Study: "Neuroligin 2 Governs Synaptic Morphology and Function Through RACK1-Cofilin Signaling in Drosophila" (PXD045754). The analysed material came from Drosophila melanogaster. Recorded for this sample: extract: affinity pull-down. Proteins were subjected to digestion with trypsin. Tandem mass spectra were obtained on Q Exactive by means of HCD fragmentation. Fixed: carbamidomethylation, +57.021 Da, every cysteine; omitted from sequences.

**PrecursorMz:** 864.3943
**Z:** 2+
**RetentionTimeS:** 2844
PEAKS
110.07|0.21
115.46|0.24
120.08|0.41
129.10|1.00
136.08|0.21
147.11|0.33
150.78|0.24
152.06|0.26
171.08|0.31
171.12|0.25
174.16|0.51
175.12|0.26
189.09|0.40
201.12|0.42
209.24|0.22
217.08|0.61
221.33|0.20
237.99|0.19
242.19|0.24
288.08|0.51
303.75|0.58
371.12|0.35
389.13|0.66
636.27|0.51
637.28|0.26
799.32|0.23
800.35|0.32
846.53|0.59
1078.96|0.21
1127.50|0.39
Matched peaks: 147.11 (y(1)+ +K), 636.27 (y(6)+), 799.32 (y(7)+ +Y), 1127.50 (y(10)+ +TLN), 217.08 (b(2)+ +TD), 389.13 (b(4)+ +GD), 129.10 (y(1)-H2O+), 371.12 (b(4)-H2O+), 189.09 (a(2)+), 288.08 (int. DGD), 136.08 (imm Y)
First choice: TDGDLVTLNYGGDMEK
Probability: 90%
Modified residues: none
Order taken from the database: T1-D2, G3-D4, L5-V6, T7-N9, G11-E15